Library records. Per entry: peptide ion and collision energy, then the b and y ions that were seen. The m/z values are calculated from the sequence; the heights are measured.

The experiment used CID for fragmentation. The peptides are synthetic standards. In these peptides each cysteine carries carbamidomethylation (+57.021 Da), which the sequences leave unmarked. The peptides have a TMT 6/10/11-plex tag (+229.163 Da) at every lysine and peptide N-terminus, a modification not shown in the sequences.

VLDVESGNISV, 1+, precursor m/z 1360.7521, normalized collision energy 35
442.3227;12 <b2>
557.3496;100 <b3>
656.4180;38 <b4>
785.4606;62 <b5>
872.4927;25 <b6>
929.5141;17 <b7>
1043.5570;88 <b8>
1156.6411;71 <b9>
1243.6731;17 <b10>

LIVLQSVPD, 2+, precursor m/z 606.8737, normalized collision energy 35
231.0975;48 <y2>
343.2543;2 <b1>
456.3383;4 <b2>
555.4067;4 <b3>
668.4908;2 <b4>
757.4091;2 <y7>
796.5494;3 <b5>
883.5814;2 <b6>
982.6498;100 <b7>

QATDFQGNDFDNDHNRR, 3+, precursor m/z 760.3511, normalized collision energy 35
291.6646;100 <y4^2+>
331.2201;4 <y2>
358.2288;12 <b1>
406.1995;67 <y6^2+>
429.2659;8 <b2>
445.2630;4 <y3>
463.7130;4 <y7^2+>
530.3136;8 <b3>
537.2472;92 <y8^2+>
582.3219;12 <y4>
594.7607;4 <y9^2+>
645.3405;100 <b4>
651.7822;4 <y10^2+>
680.2928;17 <y11^2+>
697.3488;8 <y5>
744.3221;12 <y12^2+>
792.4089;12 <b5>
811.3918;8 <y6>
817.8564;62 <y13^2+>
875.3698;4 <y14^2+>
917.8951;8 <b14^2+>
920.4675;8 <b6>
925.8937;8 <y15^2+>
926.4187;8 <y7>
961.4122;21 <y16^2+>
974.9166;8 <b15^2+>
977.4890;4 <b7>
1052.9672;33 <b16^2+>
1206.5588;38 <b9>
1468.6542;33 <b11>
1697.7241;33 <b13>

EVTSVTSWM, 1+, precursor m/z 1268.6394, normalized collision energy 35
359.2128;10 <b1>
458.2812;24 <b2>
559.3289;35 <b3>
646.3609;71 <b4>
745.4293;100 <b5>
846.4770;97 <b6>
933.5090;84 <b7>
1119.5884;49 <b8>

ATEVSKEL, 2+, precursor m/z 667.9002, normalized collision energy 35
301.2073;21 <b1>
402.2550;11 <b2>
402.7551;2 <y5^2+>
517.8002;1 <y7^2+>
531.2976;53 <b3>
537.8316;50 <b6^2+>
602.3529;100 <b7^2+>
618.4024;15 <y3>
630.3660;28 <b4>
705.4344;39 <y4>
717.3980;11 <b5>
804.5028;46 <y5>
933.5454;18 <y6>
1034.5931;42 <y7>

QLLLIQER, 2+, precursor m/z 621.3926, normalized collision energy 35
175.1190;4 <y1>
304.1616;3 <y2>
329.6978;2 <y5^2+>
358.2288;58 <b1>
432.2201;11 <y3>
471.3128;45 <b2>
545.3042;20 <y4>
584.3969;67 <b3>
658.3882;34 <y5>
697.4810;100 <b4>
771.4723;46 <y6>
810.5651;67 <b5>
884.5564;70 <y7>
938.6236;27 <b6>
1067.6663;45 <b7>

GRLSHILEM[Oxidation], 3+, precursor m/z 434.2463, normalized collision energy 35
166.0532;14 <y1>
295.0958;8 <y2>
373.1811;1 <y6^2+>
390.7375;19 <b5^2+>
408.1799;7 <y3>
447.2796;42 <b6^2+>
503.8216;77 <b7^2+>
521.2640;2 <y4>
568.3429;100 <b8^2+>

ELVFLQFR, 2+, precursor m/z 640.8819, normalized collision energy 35
322.1874;8 <y2>
359.2128;62 <b1>
450.2459;11 <y3>
472.2969;57 <b2>
563.3300;19 <y4>
571.3653;77 <b3>
710.3984;51 <y5>
718.4337;100 <b4>
809.4669;51 <y6>
831.5178;61 <b5>
922.5509;71 <y7>
959.5764;68 <b6>
1106.6448;26 <b7>

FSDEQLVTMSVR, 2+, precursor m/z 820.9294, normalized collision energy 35
274.1874;1 <y2>
361.2194;3 <y3>
377.2386;28 <b1>
464.2707;10 <b2>
467.2629;1 <y8^2+>
492.2599;7 <y4>
531.7842;1 <y9^2+>
579.2976;99 <b3>
593.3076;17 <y5>
632.8137;4 <y11^2+>
692.3760;17 <y6>
708.3402;23 <b4>
805.4600;17 <y7>
836.3987;32 <b5>
933.5186;29 <y8>
949.4828;38 <b6>
1048.5513;39 <b7>
1062.5612;100 <y9>
1149.5989;14 <b8>
1177.5881;12 <y10>
1264.6201;49 <y11>
1280.6394;4 <b9>
1367.6714;6 <b10>
1466.7399;7 <b11>

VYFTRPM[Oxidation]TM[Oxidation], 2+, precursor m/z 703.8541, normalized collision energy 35
329.2386;70 <b1>
448.7632;10 <b5^2+>
492.3019;30 <b2>
511.1891;30 <y4>
570.8073;40 <b7^2+>
621.3311;50 <b8^2+>
740.4180;10 <b4>
768.3379;20 <y6>
896.5192;40 <b5>
915.4063;20 <y7>
1078.4696;100 <y8>

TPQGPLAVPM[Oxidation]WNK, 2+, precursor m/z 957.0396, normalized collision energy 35
331.2179;19 <b1>
376.2757;8 <y1>
490.3187;8 <y2>
556.3292;8 <b3>
613.3507;11 <b4>
650.8679;2 <y9^2+>
676.3979;11 <y3>
679.3786;3 <y10^2+>
710.4034;1 <b5>
743.4079;2 <y11^2+>
791.9343;60 <y12^2+>
823.4333;11 <y4>
894.5247;47 <b7>
920.4861;96 <y5>
993.5930;100 <b8>
1019.5546;17 <y6>
1090.5917;9 <y7>
1237.6812;7 <b10>
1300.7285;7 <y9>
1357.7500;8 <y10>
1423.7605;2 <b11>
1537.8035;3 <b12>
1582.8613;17 <y12>